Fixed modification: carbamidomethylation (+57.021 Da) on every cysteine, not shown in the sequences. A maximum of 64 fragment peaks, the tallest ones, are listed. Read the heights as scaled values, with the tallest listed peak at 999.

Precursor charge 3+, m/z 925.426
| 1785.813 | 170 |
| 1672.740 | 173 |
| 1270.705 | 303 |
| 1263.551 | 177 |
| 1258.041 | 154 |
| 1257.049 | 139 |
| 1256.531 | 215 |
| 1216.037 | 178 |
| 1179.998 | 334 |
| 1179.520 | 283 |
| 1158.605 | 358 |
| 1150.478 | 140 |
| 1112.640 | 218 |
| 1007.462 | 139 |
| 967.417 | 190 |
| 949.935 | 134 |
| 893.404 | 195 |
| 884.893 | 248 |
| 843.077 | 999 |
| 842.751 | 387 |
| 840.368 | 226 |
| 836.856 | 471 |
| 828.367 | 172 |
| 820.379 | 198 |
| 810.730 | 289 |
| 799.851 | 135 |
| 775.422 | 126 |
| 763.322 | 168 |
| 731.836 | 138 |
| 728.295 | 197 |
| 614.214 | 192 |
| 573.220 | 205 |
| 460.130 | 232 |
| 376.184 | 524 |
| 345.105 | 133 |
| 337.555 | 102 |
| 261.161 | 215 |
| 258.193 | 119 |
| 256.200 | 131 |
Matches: {"IFDFGPAGSDHEGPNMILDDGGDATLL": 0.90}
Elemental formula: C121H180N30O43S | Calculated mass: 2773.2541 Da | Backbone bonds with an ion: 7 of 26 | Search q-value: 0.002 | From protein: Adenosylhomocysteinase (ahcY, Q1CY84) | Species: Myxococcus xanthus
Fragment assignments: 261.16 b2, 345.11 int DDGG, 376.18 b3, 836.86 b16^2, 884.89 b17-17^2, 893.40 b17^2, 949.94 b18^2, 1007.46 b10, 1179.52 b23^2, 1256.53 b25-18^2, 1257.05 b25-17^2, 1672.74 b16, 1785.81 b17

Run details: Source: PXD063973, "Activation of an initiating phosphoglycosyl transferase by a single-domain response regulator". Source species: Myxococcus xanthus DK 1622. Recorded for this sample: strain: DK1622 background; material: cells. The protein sample was treated with trypsin for digestion. For these measurements the instrument was Orbitrap Exploris 480 and fragmentation was done by HCD.